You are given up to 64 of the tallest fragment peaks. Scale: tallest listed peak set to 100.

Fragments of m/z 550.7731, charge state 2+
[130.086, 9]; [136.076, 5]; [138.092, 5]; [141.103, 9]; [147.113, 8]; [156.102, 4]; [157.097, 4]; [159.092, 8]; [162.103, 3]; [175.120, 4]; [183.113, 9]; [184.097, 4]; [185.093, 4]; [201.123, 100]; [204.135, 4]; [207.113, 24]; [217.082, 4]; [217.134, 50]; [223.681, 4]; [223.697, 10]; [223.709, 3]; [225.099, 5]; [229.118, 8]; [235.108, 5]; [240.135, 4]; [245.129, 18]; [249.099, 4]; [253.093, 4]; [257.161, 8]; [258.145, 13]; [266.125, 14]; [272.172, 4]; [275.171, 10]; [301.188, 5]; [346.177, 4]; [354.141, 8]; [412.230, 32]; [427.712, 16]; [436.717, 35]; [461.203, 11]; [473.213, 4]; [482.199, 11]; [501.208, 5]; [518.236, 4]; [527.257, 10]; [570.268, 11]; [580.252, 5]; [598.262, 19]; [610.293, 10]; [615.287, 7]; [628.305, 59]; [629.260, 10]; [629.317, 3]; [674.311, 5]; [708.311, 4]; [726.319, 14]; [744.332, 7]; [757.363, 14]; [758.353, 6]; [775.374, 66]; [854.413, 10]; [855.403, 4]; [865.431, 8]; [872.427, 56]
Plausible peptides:
  DLPFTDHQK	firm, 99%
Modified residues: none
Elemental formula: C49H73N13O16
Theoretical neutral mass: 1099.5298 Da
Matched intensity: 77%
Precursor neutral mass: 1099.532 Da
Peak assignments:
mz,ion
130.09,y1-NH3
147.11,y1
201.12,a2
217.08,int TD
217.13,int PF-CO
225.10,int DH-CO
229.12,b2
245.13,int PF
253.09,int DH
257.16,y2-H2O
258.15,y2-NH3
266.13,int HQ
275.17,y2
346.18,int PFT
354.14,int TDH
412.23,y3
427.71,y7-H2O++
436.72,y7++
461.20,int PFTD
482.20,int TDHQ
501.21,int FTDH
527.26,y4
598.26,int PFTDH
610.29,y5-H2O
628.31,y5
726.32,int PFTDHQ
757.36,y6-H2O
758.35,y6-NH3
775.37,y6
854.41,y7-H2O
855.40,y7-NH3
872.43,y7

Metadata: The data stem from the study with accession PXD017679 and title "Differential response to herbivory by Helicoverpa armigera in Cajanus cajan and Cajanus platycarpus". The sample comes from Cajanus cajan. Recorded for this sample: material: leaf. Cleaved with trypsin. Acquisition was done on Q Exactive HF.